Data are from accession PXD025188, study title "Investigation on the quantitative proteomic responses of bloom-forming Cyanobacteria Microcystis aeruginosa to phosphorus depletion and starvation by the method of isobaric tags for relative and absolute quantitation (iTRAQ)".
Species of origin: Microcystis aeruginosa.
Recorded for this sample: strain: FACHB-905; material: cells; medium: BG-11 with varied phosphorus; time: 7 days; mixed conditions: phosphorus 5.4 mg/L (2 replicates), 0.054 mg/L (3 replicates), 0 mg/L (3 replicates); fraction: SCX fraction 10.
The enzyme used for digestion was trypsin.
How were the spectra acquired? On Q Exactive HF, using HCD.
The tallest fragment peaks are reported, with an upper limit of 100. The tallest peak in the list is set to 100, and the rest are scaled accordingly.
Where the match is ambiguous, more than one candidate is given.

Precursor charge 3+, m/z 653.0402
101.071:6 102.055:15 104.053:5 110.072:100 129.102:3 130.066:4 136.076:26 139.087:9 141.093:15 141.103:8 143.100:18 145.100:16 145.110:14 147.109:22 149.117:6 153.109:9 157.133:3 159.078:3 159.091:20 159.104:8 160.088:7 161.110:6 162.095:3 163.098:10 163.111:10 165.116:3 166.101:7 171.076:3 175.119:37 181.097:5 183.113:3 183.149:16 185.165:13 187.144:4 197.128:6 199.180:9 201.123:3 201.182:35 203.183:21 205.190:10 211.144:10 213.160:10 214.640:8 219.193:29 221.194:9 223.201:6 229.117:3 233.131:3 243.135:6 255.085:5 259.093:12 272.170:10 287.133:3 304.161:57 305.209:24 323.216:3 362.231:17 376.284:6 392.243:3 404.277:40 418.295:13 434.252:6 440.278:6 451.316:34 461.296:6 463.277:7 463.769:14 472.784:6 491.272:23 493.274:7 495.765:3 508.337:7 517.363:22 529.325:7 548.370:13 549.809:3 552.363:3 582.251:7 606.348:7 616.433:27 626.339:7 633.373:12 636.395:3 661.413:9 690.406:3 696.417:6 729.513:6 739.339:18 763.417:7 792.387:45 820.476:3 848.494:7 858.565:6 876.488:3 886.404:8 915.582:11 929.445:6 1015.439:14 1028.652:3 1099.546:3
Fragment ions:
y(1) 175.119
y(2) 304.161
y(4) 582.251
y(6) 792.387
y(7) 929.445
y(9) 1099.546
b(1) 404.277
b(2) 517.363
b(3) 616.433
b(4) 729.513
b(5) 858.565
b(6) 915.582
y(2)-NH3 287.133
a(1) 376.284
imm E 102.055
imm H 110.072
imm Y 136.076
Potential peptides: {"(itraq8)-VIVIEGLHPLYDER": 0.99}
Calculated monoisotopic mass: 1956.0987 Da; Precursor mass error: +0.0 ppm; Explained intensity: 35%; Cleavages seen: 11 of 13; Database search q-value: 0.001; Protein: phosphoribulokinase (prk, B0JPU3); Position in protein: 107-120; Neutral mass: 1956.099 Da; Residues whose order the peaks leave open: P9-L10, Y11-D12